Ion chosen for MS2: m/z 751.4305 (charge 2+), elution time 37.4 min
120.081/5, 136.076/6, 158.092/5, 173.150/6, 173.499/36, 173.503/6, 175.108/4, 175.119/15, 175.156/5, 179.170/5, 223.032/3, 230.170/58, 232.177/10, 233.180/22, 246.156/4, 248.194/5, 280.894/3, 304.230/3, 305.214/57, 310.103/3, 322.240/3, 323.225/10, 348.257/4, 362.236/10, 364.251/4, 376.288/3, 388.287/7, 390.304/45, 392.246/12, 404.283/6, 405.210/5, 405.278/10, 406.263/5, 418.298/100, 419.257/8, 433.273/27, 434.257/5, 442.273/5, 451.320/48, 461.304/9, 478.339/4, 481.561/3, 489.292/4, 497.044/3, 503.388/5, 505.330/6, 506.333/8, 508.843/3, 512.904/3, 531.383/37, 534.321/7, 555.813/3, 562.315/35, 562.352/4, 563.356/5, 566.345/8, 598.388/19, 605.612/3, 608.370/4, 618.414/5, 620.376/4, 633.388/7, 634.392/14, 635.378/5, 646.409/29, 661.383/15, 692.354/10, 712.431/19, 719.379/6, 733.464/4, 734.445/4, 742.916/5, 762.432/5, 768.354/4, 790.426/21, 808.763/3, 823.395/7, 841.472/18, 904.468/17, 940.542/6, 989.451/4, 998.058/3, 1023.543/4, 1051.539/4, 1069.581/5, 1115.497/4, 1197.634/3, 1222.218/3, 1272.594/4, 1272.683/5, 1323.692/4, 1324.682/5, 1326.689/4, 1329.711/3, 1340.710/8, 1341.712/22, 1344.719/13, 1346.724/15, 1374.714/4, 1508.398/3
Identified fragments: 120.081 [imm F], 305.214 [intact tag], 405.278 [a1], 433.273 [b1], 451.320 [y1], 534.321 [a2], 562.315 [b2], 598.388 [y2], 633.388 [a3], 661.383 [b3], 712.431 [y3], 742.916 [prec-NH3++], 762.432 [a4], 790.426 [b4], 841.472 [y4], 904.468 [b5], 940.542 [y5], 1023.543 [a6], 1051.539 [b6], 1069.581 [y6]
Peptide call: [TMTpro]-QEVENFK[TMTpro] - 0.99
Monoisotopic mass: 1500.8433 Da; Precursor mass error: +2.1 ppm; Share of listed intensity explained: 31%; Measured neutral mass: 1500.846 Da; Residues the ladder does not order: none

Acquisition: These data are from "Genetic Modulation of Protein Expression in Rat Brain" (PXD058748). Organism of origin: Rattus norvegicus. The sample: material: whole brain. enzyme=trypsin. Instrument and fragmentation method: Orbitrap Fusion, HCD.